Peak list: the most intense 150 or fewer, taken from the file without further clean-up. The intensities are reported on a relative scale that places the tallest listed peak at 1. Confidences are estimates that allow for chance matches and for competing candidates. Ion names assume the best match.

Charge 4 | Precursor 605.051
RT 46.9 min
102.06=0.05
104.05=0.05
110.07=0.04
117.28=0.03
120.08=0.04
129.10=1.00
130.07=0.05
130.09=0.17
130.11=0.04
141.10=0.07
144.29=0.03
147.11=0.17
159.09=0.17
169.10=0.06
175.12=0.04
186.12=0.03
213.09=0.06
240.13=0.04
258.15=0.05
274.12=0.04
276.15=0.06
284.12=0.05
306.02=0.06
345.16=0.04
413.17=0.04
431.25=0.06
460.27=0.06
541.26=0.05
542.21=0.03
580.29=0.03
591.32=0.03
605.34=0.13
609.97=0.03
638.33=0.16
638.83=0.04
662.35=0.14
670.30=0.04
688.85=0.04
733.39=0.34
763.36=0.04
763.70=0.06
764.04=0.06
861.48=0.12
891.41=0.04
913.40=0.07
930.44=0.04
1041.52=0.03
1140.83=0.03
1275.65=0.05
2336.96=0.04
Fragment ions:
m/z 147.11: y_1 +K
m/z 276.15: y_2 +E
m/z 460.27: y_4 +AL
m/z 591.32: y_5 +M
m/z 662.35: y_6 +A
m/z 733.39: y_7 +A
m/z 861.48: y_8 +K
m/z 431.25: y_8++
m/z 1275.65: y_12
m/z 638.33: y_12++
m/z 688.85: y_13++ +T
m/z 541.26: b_5
m/z 670.30: b_6 +E
m/z 913.40: b_8 +WG
m/z 129.10: y_1-H2O
m/z 130.09: y_1-NH3
m/z 258.15: y_2-H2O
m/z 130.07: y_2-NH3++
m/z 141.10: int. PA-CO
m/z 169.10: int. PA
m/z 186.12: int. GK
m/z 213.09: int. PD
m/z 274.12: int. AAM
m/z 284.12: int. PDA
m/z 345.16: int. AAMA
m/z 413.17: int. PAED
m/z 542.21: int. PAEDE
m/z 102.06: imm(E)
m/z 104.05: imm(M)
m/z 159.09: imm(W)
m/z 130.11: y_1-H2O isotope
m/z 638.83: y_12++ isotope
Candidate: KPAEDEWGKTPDAMKAAMALEK
Chance of being right: 0.99
Chemical formula: C105H169N27O34S2; Theoretical neutral mass: 2416.1767 Da; Source protein: Ferritin light chain (FTL, P02792); Residues: 84-105; Protein's organism: Homo sapiens; Precursor neutral mass: 2416.175 Da; Order not fixed by the main ion series: K1-D5, W7-G8, P11-M14, A19-L20

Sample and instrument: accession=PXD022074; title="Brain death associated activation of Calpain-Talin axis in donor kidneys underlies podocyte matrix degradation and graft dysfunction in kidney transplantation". Organism: Homo sapiens. Conditions of this sample: run type: fraction series; material: kidney cortex biopsy, pooled; fraction: gel slice 04. The enzyme used for digestion was trypsin. Acquisition instrument: Q Exactive HF.